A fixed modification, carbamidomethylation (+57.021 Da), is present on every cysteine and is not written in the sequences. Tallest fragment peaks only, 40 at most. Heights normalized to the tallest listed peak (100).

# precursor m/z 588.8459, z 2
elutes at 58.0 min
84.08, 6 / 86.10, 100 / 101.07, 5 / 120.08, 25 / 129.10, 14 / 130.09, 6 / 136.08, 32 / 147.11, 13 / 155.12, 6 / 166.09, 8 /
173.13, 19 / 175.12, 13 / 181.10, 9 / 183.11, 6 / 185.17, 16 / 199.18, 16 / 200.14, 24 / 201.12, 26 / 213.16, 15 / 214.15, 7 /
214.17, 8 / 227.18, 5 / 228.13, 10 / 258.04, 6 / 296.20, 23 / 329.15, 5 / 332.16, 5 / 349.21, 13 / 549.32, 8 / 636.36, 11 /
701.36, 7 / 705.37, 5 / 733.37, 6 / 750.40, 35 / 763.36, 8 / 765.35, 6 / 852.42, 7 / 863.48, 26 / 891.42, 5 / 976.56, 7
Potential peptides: {"LSIINSSITTK": "99%"}
Modified residues: none; Theoretical neutral mass: 1175.6762 Da; Protein: T-complex protein 1 subunit gamma (Cct3, P80318); Location: 153-163; Protein's organism: Mus musculus; Observed mass: 1175.677 Da; Peptide ends: one end was not made by the enzyme
Peak assignments: 86.10 imm(L/I), 750.40 y7, 863.48 y8, 201.12 b2, 200.14 int. IN-CO, 296.20 b3-H2O, 173.13 a2, 199.18 int. II-CO, 129.10 y1-H2O, 147.11 y1, 349.21 y3, 636.36 y6, 228.13 int. IN, 549.32 y5, 976.56 y9, 733.37 y7-NH3, 130.09 y1-NH3, 183.11 b2-H2O, 84.08 imm(K-NH3), 227.18 int. II

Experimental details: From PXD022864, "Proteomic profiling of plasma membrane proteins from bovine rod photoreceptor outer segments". Organisms in this study: Bos taurus and Mus musculus. The sample: material: retina serial section; section number: 3. Peptides were produced with trypsin as the protease. Fragmentation by HCD; spectra measured on Q Exactive HF.